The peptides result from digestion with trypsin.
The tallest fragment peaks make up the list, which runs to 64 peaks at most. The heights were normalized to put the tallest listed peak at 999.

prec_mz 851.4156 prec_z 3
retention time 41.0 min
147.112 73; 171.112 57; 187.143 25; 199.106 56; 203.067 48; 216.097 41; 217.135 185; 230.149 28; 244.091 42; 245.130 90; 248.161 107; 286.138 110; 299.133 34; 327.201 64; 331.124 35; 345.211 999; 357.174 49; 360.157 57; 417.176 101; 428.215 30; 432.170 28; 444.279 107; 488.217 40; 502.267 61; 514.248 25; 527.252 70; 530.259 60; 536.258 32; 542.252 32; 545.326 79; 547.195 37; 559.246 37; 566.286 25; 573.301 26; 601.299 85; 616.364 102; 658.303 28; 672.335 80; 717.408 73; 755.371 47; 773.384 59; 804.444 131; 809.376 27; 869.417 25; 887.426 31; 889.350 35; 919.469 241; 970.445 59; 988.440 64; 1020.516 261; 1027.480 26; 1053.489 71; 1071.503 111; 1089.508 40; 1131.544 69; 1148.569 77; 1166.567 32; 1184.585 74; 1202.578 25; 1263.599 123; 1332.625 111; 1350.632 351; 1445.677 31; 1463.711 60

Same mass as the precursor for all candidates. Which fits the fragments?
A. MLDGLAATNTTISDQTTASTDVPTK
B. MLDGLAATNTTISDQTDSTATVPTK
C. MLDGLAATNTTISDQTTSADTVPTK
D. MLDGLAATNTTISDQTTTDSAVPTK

B; MLDGLAATNTTISDQTDSTATVPTK. b and y ions matched: 19 for A, 22 for B, 20 for C and 19 for D.

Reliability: 99%
Matched peaks: y1 at 147.11, y2 at 248.16, y3 at 345.21, y4 at 444.28, y5 at 545.33, y6 at 616.36, y7 at 717.41, y8 at 804.44, y9 at 919.47, y10 at 1020.52, y11 at 1148.57, y12 at 1263.60, y13 at 1350.63, y14 at 1463.71, b2 at 245.13, b3 at 360.16, b4 at 417.18, b5 at 530.26, b6 at 601.30, b7 at 672.34, b8 at 773.38, b9 at 887.43, y2-H2O at 230.15, y3-H2O at 327.20, y11-NH3 at 1131.54, y13-H2O at 1332.63, y24-NH3++ at 1202.58, b8-H2O at 755.37, b9-H2O at 869.42, b11-H2O at 1071.50, b12-H2O at 1184.59, a2 at 217.14, a5 at 502.27, a6 at 573.30, int GL at 171.11, int PT at 199.11, int SD at 203.07, int TN at 216.10, int DQ at 244.09, int LDG at 286.14, int SDQ at 331.12, int DGLA at 357.17, int SDQT at 432.17